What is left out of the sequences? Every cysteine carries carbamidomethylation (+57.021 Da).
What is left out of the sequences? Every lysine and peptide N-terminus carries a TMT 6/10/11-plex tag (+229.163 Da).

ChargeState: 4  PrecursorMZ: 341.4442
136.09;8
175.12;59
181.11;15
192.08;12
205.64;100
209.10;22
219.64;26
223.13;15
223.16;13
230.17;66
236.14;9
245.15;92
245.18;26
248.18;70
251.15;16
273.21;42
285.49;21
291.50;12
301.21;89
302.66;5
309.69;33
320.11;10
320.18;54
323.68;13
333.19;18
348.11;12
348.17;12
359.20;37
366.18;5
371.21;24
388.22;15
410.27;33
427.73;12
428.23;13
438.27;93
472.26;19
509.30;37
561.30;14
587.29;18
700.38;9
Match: AHAHLDTGRR, 0.99
PTMs: only the fixed ones; Formula: C54[13C]4H96N21[15N]O16; Precursor mass error: -0.2 ppm; Bonds covered: 7 of 9; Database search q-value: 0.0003; From protein: Neutral alpha-glucosidase AB (GANAB, Q14697); Protein positions: 675-684; Taxon: Homo sapiens; Residues the ladder does not order: T7-R9
Fragment assignments: 175.12 (y1 +R); 245.15 (y4²⁺ +TGR); 302.66 (y5²⁺ +D); 359.20 (y6²⁺ +L); 427.73 (y7²⁺ +H); 285.49 (y7³⁺); 301.21 (b1 +A); 438.27 (b2 +H); 219.64 (b2²⁺); 509.30 (b3 +A); 323.68 (b4²⁺ +H); 371.21 (y3-NH3); 472.26 (y4-NH3); 236.14 (y4-H2O²⁺); 587.29 (y5-NH3); 700.38 (y6-NH3); 273.21 (a1); 410.27 (a2); 181.11 (internal-HA-CO); 209.10 (internal-HA); 223.16 (internal-HL-CO); 251.15 (internal-HL); 366.18 (internal-HLD); 230.17 (tag ion); 428.23 (y7²⁺ iso1)

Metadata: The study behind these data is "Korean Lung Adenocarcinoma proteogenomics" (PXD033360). Sample: Homo sapiens. Experimental condition: material: lung tissue; clinical group: never-smoker lung adenocarcinoma without EGFR or ALK alteration; extract: tryptic peptides, high-pH reversed-phase fraction, global proteome; fraction: 8. The digest was prepared with trypsin. Note that the data were acquired on Q Exactive with HCD fragmentation.